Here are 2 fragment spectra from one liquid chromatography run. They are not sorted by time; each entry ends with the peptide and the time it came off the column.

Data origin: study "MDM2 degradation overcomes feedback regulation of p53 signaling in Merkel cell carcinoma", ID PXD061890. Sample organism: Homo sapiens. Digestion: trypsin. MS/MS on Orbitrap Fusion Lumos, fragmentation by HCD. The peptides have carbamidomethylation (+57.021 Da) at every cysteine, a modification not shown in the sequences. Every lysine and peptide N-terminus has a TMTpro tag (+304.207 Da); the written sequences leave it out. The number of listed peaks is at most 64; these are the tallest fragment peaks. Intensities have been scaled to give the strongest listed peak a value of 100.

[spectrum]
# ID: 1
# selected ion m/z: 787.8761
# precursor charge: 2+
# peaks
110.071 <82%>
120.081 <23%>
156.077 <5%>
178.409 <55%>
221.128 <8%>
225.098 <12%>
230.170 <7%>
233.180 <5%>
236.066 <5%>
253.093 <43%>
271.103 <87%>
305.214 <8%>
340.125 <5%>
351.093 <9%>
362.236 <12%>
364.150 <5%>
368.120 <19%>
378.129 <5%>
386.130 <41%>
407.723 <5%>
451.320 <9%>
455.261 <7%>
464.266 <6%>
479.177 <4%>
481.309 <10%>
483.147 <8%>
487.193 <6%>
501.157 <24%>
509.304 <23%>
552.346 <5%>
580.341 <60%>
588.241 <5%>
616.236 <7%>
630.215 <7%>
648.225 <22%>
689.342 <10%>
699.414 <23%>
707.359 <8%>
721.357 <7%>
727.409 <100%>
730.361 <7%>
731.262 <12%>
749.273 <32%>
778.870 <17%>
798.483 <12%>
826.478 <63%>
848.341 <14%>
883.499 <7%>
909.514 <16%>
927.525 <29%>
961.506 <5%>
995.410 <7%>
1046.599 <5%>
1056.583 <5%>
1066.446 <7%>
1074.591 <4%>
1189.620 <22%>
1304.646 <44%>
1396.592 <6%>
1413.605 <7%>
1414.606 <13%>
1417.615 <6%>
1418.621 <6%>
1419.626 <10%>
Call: GFAFVTFDDHD
Probability correct: 0.99
Fragment annotation: y2 = 271.103, y3 = 386.130, y4 = 501.157, y5 = 648.225, y6 = 749.273, y7 = 848.341, y8 = 995.410, y9 = 1066.446, b1 = 362.236, b2 = 509.304, b3 = 580.341, b4 = 727.409, b5 = 826.478, b6 = 927.525, b7 = 1074.591, b8 = 1189.620, b9 = 1304.646, b10++ = 721.357, y2-H2O = 253.093, y3-H2O = 368.120, y4-H2O = 483.147, y5-H2O = 630.215, y6-H2O = 731.262, b6-H2O = 909.514, b7-H2O = 1056.583, a2 = 481.309, a3 = 552.346, a4 = 699.414, a5 = 798.483, a7 = 1046.599, p-H2O++ = 778.870, int(TFD) = 364.150, int(FDD) = 378.129, int(TFDD) = 479.177, Imm-H = 110.071, Imm-F = 120.081, whole tag = 305.214
Recorded at 59.0 min

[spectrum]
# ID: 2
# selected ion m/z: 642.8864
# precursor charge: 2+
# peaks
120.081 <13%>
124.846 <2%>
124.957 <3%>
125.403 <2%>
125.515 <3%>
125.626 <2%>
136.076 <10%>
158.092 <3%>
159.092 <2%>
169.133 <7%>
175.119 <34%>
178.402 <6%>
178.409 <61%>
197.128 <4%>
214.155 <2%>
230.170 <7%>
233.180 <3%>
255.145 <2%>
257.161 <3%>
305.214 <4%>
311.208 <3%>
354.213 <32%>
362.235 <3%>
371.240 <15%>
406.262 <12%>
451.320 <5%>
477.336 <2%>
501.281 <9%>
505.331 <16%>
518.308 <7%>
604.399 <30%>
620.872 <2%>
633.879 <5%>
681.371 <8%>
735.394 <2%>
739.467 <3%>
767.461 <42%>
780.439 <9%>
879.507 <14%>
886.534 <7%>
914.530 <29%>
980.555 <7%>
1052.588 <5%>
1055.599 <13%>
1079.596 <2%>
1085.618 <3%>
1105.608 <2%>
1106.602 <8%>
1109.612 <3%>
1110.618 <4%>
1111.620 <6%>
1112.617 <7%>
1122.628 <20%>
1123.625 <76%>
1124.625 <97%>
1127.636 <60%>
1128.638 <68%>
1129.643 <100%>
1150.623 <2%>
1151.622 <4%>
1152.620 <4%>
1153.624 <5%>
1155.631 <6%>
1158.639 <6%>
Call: TVVYFPVR
Probability correct: 0.99
Fragment annotation: y1 = 175.119, y3 = 371.240, y4 = 518.308, y5 = 681.371, y6 = 780.439, y7 = 879.507, b1 = 406.262, b2 = 505.331, b3 = 604.399, b4 = 767.461, b5 = 914.530, y1-NH3 = 158.092, y2-NH3 = 257.161, y3-NH3 = 354.213, y4-NH3 = 501.281, a2 = 477.336, a4 = 739.467, a5 = 886.534, p-H2O++ = 633.879, Imm-F = 120.081, Imm-Y = 136.076, whole tag = 305.214
Recorded at 41.7 min